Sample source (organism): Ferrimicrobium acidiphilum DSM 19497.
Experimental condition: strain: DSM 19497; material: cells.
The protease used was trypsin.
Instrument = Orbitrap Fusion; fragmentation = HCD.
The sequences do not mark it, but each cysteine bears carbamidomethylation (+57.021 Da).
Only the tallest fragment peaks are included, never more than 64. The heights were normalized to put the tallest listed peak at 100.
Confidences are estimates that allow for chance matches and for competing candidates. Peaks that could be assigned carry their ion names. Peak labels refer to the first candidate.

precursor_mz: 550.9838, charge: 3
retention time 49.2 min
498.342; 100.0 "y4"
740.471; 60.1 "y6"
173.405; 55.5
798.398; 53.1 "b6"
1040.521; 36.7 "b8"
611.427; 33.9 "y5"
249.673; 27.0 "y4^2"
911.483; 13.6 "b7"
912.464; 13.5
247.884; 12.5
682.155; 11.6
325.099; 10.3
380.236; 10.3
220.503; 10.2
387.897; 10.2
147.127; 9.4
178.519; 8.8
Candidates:
1. VHFLDWLELPLLR | 90%
Calculated monoisotopic mass: 1649.9293 Da | Explained intensity: 68% | Backbone bonds with an ion: 4 of 12 | Species: Ferrimicrobium acidiphilum | Observed mass: 1649.930 Da